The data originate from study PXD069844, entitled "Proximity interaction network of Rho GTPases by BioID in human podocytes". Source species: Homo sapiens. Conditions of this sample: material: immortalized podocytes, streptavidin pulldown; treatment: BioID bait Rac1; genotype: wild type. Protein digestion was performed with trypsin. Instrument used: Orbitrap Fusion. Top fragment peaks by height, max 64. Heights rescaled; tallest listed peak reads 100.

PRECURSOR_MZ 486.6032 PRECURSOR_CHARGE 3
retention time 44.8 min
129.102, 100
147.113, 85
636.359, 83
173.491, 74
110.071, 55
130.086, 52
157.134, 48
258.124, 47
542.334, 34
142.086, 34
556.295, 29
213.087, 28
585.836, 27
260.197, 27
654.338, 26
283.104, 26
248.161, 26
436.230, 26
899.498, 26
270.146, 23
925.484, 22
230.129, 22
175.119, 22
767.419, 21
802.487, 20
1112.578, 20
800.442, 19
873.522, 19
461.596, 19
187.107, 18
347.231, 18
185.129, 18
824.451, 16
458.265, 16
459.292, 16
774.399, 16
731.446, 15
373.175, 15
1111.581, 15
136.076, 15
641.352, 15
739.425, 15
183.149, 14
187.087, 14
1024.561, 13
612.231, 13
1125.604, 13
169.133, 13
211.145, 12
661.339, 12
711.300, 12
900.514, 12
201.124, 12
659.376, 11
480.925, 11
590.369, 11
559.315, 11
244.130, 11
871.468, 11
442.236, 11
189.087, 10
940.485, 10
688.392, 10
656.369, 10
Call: K(cm)TVRPTSAPDVTK
Confidence: medium
Next best: none close
Fragment assignments:
y1: 147.113
y2: 248.161
y3: 347.231
y5: 559.315
y11++: 585.836
y12++: 636.359
b8: 899.498
b10: 1111.581
b10++: 556.295
y1-H2O: 129.102
y1-NH3: 130.086
b2-H2O: 270.146
prec-NH3+++: 480.925
b10 iso1: 1112.578